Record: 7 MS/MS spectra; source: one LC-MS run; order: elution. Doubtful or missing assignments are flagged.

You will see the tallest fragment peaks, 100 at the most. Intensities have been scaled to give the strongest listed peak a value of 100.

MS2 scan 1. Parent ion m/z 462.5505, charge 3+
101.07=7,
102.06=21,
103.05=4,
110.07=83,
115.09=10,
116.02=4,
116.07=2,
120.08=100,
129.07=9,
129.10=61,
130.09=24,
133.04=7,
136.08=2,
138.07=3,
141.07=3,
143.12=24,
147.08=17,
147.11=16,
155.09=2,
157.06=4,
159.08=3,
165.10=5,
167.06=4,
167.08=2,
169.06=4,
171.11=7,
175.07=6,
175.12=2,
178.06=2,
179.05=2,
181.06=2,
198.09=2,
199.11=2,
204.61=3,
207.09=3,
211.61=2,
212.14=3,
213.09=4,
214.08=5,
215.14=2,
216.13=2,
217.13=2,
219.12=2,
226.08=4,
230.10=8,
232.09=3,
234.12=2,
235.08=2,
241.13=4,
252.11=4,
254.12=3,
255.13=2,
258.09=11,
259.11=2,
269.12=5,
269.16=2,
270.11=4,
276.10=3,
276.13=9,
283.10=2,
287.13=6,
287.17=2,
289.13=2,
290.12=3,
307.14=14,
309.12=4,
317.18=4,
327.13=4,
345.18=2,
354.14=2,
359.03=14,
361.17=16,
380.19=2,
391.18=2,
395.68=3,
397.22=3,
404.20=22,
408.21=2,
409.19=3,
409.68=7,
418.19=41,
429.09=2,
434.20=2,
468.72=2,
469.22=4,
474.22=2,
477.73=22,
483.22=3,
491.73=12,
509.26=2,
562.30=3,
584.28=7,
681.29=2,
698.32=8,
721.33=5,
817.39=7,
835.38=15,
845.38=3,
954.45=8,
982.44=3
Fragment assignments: {"immonium H": 110.07, "immonium F": 120.08, "y1-18": 129.10, "y1-17": 130.09, "immonium C(cam)": 133.04, "y1": 147.11, "TP-28 internal": 171.11, "TP internal": 199.11, "b3^2": 204.61, "PD internal": 213.09, "PC[Carbamidomethyl]-28 internal": 230.10, "b2-17": 235.08, "b2": 252.11, "b4^2": 255.13, "PC[Carbamidomethyl] internal": 258.09, "y4^2": 276.13, "y2-18": 289.13, "y2-17": 290.12, "y2": 307.14, "PDN internal": 327.13, "b6^2": 361.17, "b3-17": 391.18, "y3": 404.20, "b3": 408.21, "b7-18^2": 409.19, "b7-17^2": 409.68, "b7^2": 418.19, "b8-17^2": 483.22, "b8^2": 491.73, "b4": 509.26, "b6": 721.33, "b7": 835.38, "a8": 954.45, "b8": 982.44}
Ranking:
* HNRTPDNFPC[Carbamidomethyl]K: 0.99
Formula: C58H88N20O18S | Matched intensity: 63%

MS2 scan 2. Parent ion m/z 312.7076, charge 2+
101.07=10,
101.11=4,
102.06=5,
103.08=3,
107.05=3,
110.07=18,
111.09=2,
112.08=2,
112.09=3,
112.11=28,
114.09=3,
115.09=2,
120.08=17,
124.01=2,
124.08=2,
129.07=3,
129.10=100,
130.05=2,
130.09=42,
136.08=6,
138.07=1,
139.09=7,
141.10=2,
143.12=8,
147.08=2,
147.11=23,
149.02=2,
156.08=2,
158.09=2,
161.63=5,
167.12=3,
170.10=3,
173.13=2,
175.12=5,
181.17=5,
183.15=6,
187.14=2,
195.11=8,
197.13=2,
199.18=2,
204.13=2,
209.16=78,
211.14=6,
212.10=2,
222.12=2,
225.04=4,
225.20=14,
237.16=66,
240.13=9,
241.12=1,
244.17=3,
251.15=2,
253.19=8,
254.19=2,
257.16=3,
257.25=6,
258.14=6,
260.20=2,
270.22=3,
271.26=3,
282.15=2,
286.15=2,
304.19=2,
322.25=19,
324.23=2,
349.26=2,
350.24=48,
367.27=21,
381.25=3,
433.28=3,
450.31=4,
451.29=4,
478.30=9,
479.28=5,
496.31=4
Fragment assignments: no ion series assigned
Ranking: no reliable match

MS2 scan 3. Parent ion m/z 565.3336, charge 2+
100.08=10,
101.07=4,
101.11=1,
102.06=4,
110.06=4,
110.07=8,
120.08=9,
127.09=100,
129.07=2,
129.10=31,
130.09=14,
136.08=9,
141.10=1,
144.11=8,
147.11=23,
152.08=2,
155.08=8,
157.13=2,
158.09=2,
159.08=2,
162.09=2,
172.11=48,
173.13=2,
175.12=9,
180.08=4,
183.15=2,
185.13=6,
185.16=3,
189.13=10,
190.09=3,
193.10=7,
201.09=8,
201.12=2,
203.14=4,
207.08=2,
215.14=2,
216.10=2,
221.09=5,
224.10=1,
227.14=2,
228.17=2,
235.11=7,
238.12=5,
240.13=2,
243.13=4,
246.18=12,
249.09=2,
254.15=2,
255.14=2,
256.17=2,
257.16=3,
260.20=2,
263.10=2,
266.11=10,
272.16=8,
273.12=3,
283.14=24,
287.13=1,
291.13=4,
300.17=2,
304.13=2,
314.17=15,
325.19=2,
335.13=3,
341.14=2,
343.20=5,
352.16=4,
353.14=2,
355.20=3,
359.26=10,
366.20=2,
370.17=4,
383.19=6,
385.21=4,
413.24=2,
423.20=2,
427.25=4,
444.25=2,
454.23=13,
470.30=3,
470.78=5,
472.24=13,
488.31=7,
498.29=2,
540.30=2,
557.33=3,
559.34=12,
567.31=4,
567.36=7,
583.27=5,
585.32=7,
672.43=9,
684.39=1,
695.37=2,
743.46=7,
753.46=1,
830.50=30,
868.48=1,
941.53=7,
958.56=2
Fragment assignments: no ion series assigned
Ranking: none found

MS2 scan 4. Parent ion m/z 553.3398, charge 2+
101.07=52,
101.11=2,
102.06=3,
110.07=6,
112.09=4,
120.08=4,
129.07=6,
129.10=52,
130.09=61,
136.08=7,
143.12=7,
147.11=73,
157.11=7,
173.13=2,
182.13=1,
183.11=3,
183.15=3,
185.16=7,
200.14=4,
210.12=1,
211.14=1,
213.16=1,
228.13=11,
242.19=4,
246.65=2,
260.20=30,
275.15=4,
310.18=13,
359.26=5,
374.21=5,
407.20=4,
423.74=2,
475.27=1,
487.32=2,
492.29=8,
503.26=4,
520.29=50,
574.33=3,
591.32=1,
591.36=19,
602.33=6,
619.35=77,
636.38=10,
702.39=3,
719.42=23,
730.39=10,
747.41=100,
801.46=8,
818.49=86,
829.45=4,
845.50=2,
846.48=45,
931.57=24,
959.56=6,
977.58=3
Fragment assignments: {"immonium Q": 101.07, "immonium K": 101.11, "immonium R-17": 112.09, "y1-18": 129.10, "y1-17": 130.09, "immonium Y": 136.08, "y1": 147.11, "LV-28 internal": 185.16, "VQ-28 internal": 200.14, "LV internal": 213.16, "VQ internal": 228.13, "y2-18": 242.19, "y2": 260.20, "b5^2": 310.18, "y3": 359.26, "b6^2": 374.21, "b3": 407.20, "b7^2": 423.74, "y4": 487.32, "a4": 492.29, "b4-17": 503.26, "b4": 520.29, "a5": 591.36, "b5-17": 602.33, "b5": 619.35, "a6": 719.42, "b6-17": 730.39, "b6": 747.41, "a7": 818.49, "b7-17": 829.45, "b7": 846.48, "a8": 931.57, "b8": 959.56}
Ranking:
* RYSLVQVIK: 0.99
Formula: C51H88N14O13 | Matched intensity: 91%

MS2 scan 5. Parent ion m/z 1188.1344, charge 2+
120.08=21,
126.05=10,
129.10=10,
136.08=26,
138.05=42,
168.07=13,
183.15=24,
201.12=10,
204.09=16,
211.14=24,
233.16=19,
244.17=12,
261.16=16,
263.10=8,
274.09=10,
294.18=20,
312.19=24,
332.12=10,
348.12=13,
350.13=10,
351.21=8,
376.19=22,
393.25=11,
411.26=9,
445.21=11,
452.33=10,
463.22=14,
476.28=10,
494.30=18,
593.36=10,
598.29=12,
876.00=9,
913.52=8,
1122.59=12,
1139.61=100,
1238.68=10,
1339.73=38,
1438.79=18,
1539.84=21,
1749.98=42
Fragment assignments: {"immonium F": 120.08, "y1-18": 129.10, "immonium Y": 136.08, "PI-28 internal": 183.15, "TV internal": 201.12, "PI internal": 211.14, "a2": 233.16, "y2": 244.17, "b2": 261.16, "FD internal": 263.10, "PIT-18 internal": 294.18, "PIT internal": 312.19, "FDS-18 internal": 332.12, "FDS internal": 350.13, "b3": 376.19, "PITV internal": 411.26, "b4-18": 445.21, "b4": 463.22, "y8": 913.52, "y10-17": 1122.59, "y10": 1139.61, "y11": 1238.68, "y12": 1339.73, "y13": 1438.79, "y14": 1539.84, "y16": 1749.98}
Ranking:
* LFDSYPITVTVPEVVSRNNPK: 0.99
Formula: C108H171N27O33 | Matched intensity: 74%

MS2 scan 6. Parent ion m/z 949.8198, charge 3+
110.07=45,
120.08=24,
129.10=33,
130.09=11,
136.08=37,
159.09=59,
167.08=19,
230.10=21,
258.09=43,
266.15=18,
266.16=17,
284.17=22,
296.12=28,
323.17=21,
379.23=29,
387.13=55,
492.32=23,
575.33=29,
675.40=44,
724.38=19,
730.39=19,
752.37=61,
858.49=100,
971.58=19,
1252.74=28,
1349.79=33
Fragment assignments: {"immonium H": 110.07, "y1-18": 129.10, "y1-17": 130.09, "immonium W": 159.09, "PC[Carbamidomethyl]-28 internal": 230.10, "PC[Carbamidomethyl] internal": 258.09, "PPA internal": 266.15, "y2-18": 266.16, "y2": 284.17, "PPQ internal": 323.17, "PPAL internal": 379.23, "PC[Carbamidomethyl]E internal": 387.13, "PPALI internal": 492.32, "PHGVLA internal": 575.33, "y13^2": 675.40, "y8": 858.49, "y9": 971.58, "y12": 1252.74, "y13": 1349.79}
Ranking:
* WSSPPQC[Carbamidomethyl]VGIPC[Carbamidomethyl]EPPALIPHGVLAHK: 0.60

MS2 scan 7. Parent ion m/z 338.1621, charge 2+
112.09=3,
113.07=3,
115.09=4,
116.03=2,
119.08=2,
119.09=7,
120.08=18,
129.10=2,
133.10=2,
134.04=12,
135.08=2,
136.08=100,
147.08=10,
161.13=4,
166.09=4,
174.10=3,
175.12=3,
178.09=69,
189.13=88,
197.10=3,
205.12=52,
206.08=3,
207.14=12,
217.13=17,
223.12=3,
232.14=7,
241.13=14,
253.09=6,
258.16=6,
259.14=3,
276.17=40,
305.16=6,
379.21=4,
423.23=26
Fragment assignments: no ion series assigned
Ranking: no reliable match

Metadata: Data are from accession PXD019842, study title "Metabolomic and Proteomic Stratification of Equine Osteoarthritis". Biological source: Equus caballus. Sample conditions: material: synovial fluid; extract: ProteoMiner depleted. Peptides were produced with trypsin as the protease. Data were collected on Q Exactive.